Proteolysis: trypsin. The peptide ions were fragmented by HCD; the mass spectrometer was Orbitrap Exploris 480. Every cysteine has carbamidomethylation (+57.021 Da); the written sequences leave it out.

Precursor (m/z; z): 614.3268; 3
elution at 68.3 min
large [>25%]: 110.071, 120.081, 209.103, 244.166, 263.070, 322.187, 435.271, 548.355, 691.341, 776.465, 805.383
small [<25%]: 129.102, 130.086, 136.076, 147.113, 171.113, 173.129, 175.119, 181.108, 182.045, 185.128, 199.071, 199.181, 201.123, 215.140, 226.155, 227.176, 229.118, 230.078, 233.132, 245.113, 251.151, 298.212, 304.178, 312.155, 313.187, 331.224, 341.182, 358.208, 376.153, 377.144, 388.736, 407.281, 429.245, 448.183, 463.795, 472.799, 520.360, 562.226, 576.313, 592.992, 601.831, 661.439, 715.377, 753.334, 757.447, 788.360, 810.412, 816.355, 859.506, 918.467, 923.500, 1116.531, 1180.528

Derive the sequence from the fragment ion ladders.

The 3+ precursor at m/z 614.3268 corresponds to a neutral mass of 1839.959 Da.

Starting from water plus a proton (19.018), the y series reads from the C-terminus:
y1 147.113: +128.095 = K
y2 244.166: +97.053 = P
y3 358.208: +114.042 = N
y4 429.245: +71.037 = A
y5 576.313: +147.068 = F
y6 691.341: +115.028 = D
y7 805.383: +114.042 = N
y8 918.467: +113.084 = L/I
y10 1180.528: +262.061 = a mass that would fit D + M(+15.99), or M + M
Subtracting the last y ion from MH+: 660.44 = an unassigned stretch

The b ions, taken from the N-terminus, build up from a proton (1.007):
b2 209.103: +208.096 = a mass that would fit A + H
b3 322.187: +113.084 = L/I
b4 435.271: +113.084 = L/I
b5 548.355: +113.084 = L/I
b6 661.439: +113.084 = L/I
b7 776.465: +115.026 = D
b8 923.500: +147.035 = M(+15.99)

Together the steps give (208.096 Da)LLLLDM(+15.99)LNDFANPK, with each open stretch written as its mass. L is written for L/I.

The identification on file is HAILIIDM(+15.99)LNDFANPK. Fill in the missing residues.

Gap 208.096 -> HA (208.096)
Peptide mass: 1839.955 Da (calculated).

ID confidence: very high
Explained peaks: y1 147.11; y2 244.17; y3 358.21; y4 429.25; y5 576.31; y6 691.34; y7 805.38; y8 918.47; y10 1180.53; b2 209.10; b3 322.19; b4 435.27; b5 548.36; b6 661.44; b6^2+ 331.22; b7 776.47; b7^2+ 388.74; b8 923.50; y1-H2O 129.10; y1-NH3 130.09; y2-H2O 226.16; y3-NH3 341.18; y7-NH3 788.36; y10-CH4SO 1116.53; b3-H2O 304.18; b8-CH4SO 859.51; a2 181.11; a5 520.36; prec-CH4SO^3+ 592.99; int AI 185.13; int IL-CO 199.18; int ID-CO 201.12; int IL 227.18; int ID 229.12; int ND 230.08; int DM(+15.99) 263.07; int AIL 298.21; int IDM(+15.99) 376.15; int NDF 377.14; int NDFA 448.18; immonium H 110.07; immonium F 120.08